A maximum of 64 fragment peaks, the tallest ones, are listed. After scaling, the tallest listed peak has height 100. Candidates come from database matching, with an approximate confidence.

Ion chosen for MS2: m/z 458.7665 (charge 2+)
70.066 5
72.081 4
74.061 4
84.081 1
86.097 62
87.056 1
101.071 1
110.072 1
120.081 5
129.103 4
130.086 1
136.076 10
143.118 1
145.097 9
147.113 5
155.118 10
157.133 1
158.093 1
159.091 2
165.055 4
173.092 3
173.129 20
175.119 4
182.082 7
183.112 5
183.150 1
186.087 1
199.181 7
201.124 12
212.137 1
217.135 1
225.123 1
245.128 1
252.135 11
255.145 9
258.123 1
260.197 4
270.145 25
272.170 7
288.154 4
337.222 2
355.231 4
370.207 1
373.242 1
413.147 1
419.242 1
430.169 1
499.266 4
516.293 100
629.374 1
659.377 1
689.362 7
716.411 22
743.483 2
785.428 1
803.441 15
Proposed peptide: LSSIPFPR
How sure: almost certain, 99%
Modified residues: none
Molecular formula: C43H69N11O11
Theoretical neutral mass: 915.5178 Da
Precursor mass error: +0.7 ppm
Bond coverage: 7 of 7
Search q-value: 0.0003
From protein: Uncharacterized protein (SMACR_07313, A0A8S8ZIM2)
Protein positions: 317-324
Protein's organism: Sordaria macrospora
Neutral mass: 915.518 Da
Stretches of unproven order: none
Annotation:
immonium P: 70.066
immonium L/I: 86.097
immonium F: 120.081
y1-NH3: 158.093
a2: 173.129
y1: 175.119
b2-H2O: 183.112
b2: 201.124
internal PF-CO: 217.135
internal PF: 245.128
y2-NH3: 255.145
b3-H2O: 270.145
y2: 272.170
b3: 288.154
y3: 419.242
y4-NH3: 499.266
y4: 516.293
y5: 629.374
y6: 716.411
y7-H2O: 785.428
y7: 803.441

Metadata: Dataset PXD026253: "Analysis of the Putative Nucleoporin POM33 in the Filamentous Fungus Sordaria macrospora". Sample source (organism): Sordaria macrospora. Sample conditions: material: mycelium; medium: biomalt maize medium (BMM), liquid; time: 3 days growth; extract: anti-TagRFP-T pulldown, in-gel tryptic digest. Digestion of the proteins employed trypsin. The instrument used was Q Exactive HF. Charge deconvolution was applied to those fragments whose charge was readable.